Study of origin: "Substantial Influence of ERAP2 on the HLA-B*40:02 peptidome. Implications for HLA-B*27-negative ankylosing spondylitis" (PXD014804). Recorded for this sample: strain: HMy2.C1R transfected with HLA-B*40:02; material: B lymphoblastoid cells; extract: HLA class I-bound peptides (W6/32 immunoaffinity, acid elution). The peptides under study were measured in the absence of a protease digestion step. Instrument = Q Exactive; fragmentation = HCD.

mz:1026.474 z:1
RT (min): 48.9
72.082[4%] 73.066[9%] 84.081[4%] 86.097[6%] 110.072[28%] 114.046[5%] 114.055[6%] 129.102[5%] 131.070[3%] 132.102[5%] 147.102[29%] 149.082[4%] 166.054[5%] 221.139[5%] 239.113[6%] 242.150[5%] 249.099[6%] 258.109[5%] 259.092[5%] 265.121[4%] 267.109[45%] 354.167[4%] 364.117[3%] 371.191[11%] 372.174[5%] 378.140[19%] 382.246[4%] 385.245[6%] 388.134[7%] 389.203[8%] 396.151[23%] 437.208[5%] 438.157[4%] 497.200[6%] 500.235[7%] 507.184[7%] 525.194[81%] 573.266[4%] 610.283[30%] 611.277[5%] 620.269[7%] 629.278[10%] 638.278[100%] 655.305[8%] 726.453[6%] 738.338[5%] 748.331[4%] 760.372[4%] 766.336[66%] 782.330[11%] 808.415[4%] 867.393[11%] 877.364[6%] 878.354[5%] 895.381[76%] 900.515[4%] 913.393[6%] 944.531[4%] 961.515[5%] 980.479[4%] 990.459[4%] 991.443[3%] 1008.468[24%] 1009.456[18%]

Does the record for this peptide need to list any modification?
Modifications to report: none.

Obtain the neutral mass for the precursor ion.
Computed: 1025.467 Da. Method: (m/z − 1.00728) × 1.

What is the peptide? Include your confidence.
1. HEEEIQEL, 0.99

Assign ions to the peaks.
638.278 = b5 | 525.194 = b4 | 895.381 = b7 | 766.336 = b6 | 267.109 = b2 | 610.283 = a5 | 110.072 = imm H | 1008.468 = precursor-H2O | 396.151 = b3 | 1009.456 = precursor-NH3 | 371.191 = y3-H2O | 389.203 = y3 | 507.184 = b4-H2O | 620.269 = b5-H2O | 500.235 = int. EEIQ | 388.134 = int. EEE | 239.113 = a2 | 86.097 = imm L/I | 877.364 = b7-H2O | 497.200 = a4 | 242.150 = int. IQ | 372.174 = int. EEI | 258.109 = int. QE | 878.354 = b7-NH3 | 738.338 = a6 | 259.092 = int. EE | 132.102 = y1 | 748.331 = b6-H2O | 354.167 = int. EEI-H2O | 760.372 = y6

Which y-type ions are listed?
y1, y3 and y6.

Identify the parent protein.
Vimentin (VIM, P08670), residues 238 to 245.

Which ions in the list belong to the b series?
b2, b3, b4, b5, b6 and b7.

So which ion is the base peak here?
The annotation at m/z 638.278 is b5, which stands for the first 5 residues (HEEEI), charge 1+.